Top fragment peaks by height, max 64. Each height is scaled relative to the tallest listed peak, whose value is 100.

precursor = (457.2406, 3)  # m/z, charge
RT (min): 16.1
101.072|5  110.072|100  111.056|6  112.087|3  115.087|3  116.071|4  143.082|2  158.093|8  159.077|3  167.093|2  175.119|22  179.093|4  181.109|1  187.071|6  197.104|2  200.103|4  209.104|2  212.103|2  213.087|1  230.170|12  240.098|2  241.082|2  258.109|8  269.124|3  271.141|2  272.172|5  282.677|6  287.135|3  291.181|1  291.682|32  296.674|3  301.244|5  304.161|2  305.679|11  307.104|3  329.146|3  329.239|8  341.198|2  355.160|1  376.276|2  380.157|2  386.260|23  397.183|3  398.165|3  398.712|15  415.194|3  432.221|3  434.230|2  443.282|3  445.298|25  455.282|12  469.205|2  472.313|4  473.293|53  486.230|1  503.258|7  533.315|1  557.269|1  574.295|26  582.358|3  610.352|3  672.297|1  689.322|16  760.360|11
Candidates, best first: {"(+229.16)-VGSHADAAQER": "near certain"}
Modifications: a TMT 6/10/11-plex tag on the N-terminus
Elemental formula: C53[13C]4H93N18[15N]O20
Calculated monoisotopic mass: 1368.6949 Da
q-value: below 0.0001
Order taken from the database: none
What each peak is: 101.072 Imm-Q | 110.072 Imm-H | 112.087 Imm-R-NH3 | 115.087 AA-CO internal | 143.082 AA internal | 158.093 y1-NH3 | 159.077 AD-CO internal | 175.119 y1 | 181.109 HA-CO internal | 187.071 AD internal | 200.103 AQ internal | 209.104 HA internal | 230.170 tag ion | 240.098 QE-H2O internal | 258.109 QE internal | 271.141 AAQ internal | 287.135 y2-NH3 | 296.674 b4-H2O 2+ | 301.244 a1 | 304.161 y2 | 305.679 b4 2+ | 329.146 AQE internal | 329.239 b1 | 341.198 b5 2+ | 386.260 b2 | 398.712 b6 2+ | 415.194 y3-NH3 | 432.221 y3 | 434.230 b7 2+ | 445.298 a3 | 455.282 b3-H2O | 473.293 b3 | 486.230 y4-NH3 | 503.258 y4 | 557.269 y5-NH3 | 574.295 y5 | 582.358 a4 | 610.352 b4 | 672.297 y6-NH3 | 689.322 y6 | 760.360 y7

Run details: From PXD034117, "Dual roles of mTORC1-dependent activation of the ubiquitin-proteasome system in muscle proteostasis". The sample comes from Mus musculus. Conditions of this sample: material: skeletal muscle. The proteins were cleaved with trypsin. Which instrument? Q Exactive HF.